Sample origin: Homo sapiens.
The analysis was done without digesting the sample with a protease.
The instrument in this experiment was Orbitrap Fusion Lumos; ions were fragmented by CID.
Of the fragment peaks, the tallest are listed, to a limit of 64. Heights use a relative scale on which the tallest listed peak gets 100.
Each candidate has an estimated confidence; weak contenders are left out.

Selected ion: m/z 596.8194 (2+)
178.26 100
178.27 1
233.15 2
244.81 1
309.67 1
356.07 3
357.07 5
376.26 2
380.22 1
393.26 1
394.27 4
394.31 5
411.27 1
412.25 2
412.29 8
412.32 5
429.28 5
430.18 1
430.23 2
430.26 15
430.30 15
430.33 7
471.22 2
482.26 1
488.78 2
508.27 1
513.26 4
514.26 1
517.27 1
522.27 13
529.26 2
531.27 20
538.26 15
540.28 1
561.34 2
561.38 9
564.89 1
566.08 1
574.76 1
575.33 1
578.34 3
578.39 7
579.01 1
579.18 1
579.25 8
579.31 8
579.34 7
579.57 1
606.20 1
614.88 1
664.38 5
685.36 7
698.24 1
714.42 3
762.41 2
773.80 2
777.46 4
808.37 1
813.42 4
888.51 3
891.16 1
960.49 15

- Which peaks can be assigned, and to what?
  233.15	y2
380.22	y3
508.27	y4
664.38	y5
777.46	y6
488.78	y8++
529.26	b5
685.36	b6
813.42	b7
960.49	b8
531.27	b9++
522.27	b9-H2O++

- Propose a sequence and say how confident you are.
  SEAQLRQFTL [confident, 99%]